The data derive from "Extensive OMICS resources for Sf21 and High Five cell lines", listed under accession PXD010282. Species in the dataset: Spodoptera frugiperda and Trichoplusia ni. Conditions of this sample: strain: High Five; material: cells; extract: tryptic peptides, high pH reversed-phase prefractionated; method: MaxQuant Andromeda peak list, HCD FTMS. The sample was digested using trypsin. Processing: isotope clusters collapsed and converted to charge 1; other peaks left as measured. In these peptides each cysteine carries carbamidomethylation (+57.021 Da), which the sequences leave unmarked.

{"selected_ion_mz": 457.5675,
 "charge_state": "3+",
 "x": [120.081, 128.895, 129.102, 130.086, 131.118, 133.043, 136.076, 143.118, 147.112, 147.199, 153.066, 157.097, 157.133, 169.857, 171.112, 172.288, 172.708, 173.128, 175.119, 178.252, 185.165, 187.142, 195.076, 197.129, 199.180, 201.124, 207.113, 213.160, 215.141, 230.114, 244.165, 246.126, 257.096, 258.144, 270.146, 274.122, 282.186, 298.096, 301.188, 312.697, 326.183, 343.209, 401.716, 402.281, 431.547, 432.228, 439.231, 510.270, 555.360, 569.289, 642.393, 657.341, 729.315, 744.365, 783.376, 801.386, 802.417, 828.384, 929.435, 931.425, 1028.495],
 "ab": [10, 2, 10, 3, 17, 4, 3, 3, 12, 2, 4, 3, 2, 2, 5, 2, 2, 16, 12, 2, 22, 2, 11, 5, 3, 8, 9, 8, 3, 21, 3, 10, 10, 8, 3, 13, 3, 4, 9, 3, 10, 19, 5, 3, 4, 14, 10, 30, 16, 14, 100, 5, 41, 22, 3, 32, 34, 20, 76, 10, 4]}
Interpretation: TQLVTVCHMGPK
P(correct): 0.99
Molecular formula: C58H99N17O17S2; Theoretical neutral mass: 1369.6846 Da; Cleavages seen: 10 of 11
Fragment ions: 129.102 = y1-18, 130.086 = y1-17, 133.043 = imm C(cam), 147.112 = y1, 173.128 = int VT-28, 185.165 = int LV-28, 201.124 = int VT, 213.160 = int LV, 230.114 = b2, 244.165 = y2, 298.096 = int CH, 301.188 = y3, 432.228 = y4, 569.289 = y5, 642.393 = b6, 729.315 = y6, 802.417 = b7, 828.384 = y7, 929.435 = y8, 1028.495 = y9